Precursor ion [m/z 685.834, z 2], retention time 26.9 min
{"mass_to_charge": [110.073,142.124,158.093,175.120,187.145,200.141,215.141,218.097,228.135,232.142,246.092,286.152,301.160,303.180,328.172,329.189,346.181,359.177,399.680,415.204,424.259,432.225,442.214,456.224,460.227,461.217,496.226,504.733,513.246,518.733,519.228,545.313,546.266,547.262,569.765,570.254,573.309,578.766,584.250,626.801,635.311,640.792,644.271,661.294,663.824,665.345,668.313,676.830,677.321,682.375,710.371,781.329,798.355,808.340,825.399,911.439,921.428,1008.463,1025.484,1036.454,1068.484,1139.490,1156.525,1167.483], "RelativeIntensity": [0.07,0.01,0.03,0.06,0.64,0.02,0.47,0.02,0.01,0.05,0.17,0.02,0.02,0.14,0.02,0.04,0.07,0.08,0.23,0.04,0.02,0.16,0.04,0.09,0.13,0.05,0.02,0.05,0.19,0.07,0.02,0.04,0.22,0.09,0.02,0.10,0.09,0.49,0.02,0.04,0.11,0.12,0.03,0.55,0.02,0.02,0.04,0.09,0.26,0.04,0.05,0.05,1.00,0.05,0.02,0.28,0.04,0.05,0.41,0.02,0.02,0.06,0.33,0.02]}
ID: TLMNLHN(deam)NEAGR
Estimated probability: 0.98
Runners-up: none
Chemical formula: C55H91N19O20S; Monoisotopic mass: 1369.6408 Da; Neutral mass: 1369.653 Da; Residues whose order the peaks leave open: none
Peak annotations:
- 175.120: y1
- 232.142: y2
- 303.180: y3
- 432.225: y4
- 546.266: y5
- 661.294: y6
- 798.355: y7
- 399.680: y7^2
- 911.439: y8
- 456.224: y8^2
- 1025.484: y9
- 513.246: y9^2
- 1156.525: y10
- 578.766: y10^2
- 635.311: y11^2
- 215.141: b2
- 346.181: b3
- 460.227: b4
- 573.309: b5
- 710.371: b6
- 825.399: b7
- 1068.484: b9
- 158.093: y1-NH3
- 286.152: y3-NH3
- 644.271: y6-NH3
- 781.329: y7-NH3
- 1008.463: y9-NH3
- 504.733: y9-NH3^2
- 1139.490: y10-NH3
- 569.765: y10-H2O^2
- 626.801: y11-NH3^2
- 328.172: b3-H2O
- 442.214: b4-H2O
- 921.428: b8-H2O
- 461.217: b8-H2O^2
- 187.145: a2
- 545.313: a5
- 682.375: a6
- 676.830: parent-H2O^2
- 677.321: parent-NH3^2
- 200.141: internal NL-CO
- 218.097: internal MN-CO
- 228.135: internal NL
- 246.092: internal MN
- 359.177: internal LMN
- 110.073: imm. H

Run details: The specimen is from Homo sapiens. Digestion: trypsin. Peptide fragmentation: HCD.